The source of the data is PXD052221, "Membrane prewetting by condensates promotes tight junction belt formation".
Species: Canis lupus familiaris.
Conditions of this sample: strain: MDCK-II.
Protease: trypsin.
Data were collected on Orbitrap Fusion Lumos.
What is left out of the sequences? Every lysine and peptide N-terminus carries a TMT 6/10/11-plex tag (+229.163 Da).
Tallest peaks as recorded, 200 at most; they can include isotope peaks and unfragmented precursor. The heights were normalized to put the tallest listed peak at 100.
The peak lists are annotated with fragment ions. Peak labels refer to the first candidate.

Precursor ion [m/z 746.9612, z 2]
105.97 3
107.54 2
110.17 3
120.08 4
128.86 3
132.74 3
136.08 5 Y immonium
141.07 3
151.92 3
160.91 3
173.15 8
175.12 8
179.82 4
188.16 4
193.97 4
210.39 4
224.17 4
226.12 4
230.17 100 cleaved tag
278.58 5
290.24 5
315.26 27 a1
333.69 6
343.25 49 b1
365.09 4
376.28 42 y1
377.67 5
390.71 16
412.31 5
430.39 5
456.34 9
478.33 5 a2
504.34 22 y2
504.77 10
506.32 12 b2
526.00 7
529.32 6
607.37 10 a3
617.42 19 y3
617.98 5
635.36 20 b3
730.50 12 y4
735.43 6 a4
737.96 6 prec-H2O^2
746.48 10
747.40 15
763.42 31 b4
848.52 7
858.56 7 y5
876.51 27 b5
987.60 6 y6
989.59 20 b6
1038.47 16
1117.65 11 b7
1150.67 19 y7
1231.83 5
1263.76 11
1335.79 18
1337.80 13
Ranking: {"LYEQLLQK": "99%"}
Modifications: only the fixed ones
Precursor mass error: +0.8 ppm
Intensity explained: 65%
Measured neutral mass: 1491.908 Da